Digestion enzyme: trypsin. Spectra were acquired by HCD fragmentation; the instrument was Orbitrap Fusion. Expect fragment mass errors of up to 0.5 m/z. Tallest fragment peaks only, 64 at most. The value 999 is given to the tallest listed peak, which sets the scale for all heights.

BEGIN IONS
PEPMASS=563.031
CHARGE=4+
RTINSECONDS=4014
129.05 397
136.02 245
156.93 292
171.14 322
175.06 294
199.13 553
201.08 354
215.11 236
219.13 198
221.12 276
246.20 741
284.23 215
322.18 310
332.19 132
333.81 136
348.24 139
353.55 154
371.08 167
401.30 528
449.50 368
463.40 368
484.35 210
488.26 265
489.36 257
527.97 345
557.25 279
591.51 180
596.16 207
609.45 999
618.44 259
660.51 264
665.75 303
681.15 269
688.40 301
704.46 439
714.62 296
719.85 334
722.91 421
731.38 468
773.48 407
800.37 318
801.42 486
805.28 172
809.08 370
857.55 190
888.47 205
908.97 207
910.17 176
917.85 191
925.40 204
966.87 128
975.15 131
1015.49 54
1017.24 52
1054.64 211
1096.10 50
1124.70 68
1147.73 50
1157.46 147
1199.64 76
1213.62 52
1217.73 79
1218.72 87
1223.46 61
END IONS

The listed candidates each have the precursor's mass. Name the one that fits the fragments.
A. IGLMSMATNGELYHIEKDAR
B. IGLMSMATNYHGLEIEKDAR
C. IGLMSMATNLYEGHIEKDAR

Answer: C
The number of matched b and y ions is 15 for A, 14 for B and 20 for C.

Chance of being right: 99%
Labelled peaks:
175.06 y1+ +R
246.20 y2+ +A
618.44 y5+ +EKD
731.38 y6+ +I
925.40 y8+ +GH
463.40 y8++
1054.64 y9+ +E
527.97 y9++
1217.73 y10+ +Y
609.45 y10++
665.75 y11++ +L
722.91 y12++ +N
773.48 y13++ +T
809.08 y14++ +A
917.85 y16++ +SM
171.14 b2+ +IG
284.23 b3+ +L
704.46 b7+
805.28 b8+ +T
1199.64 y10-H2O+
908.97 y16-H2O++
484.35 b5-H2O+
1015.49 b10-NH3+
136.02 imm(Y)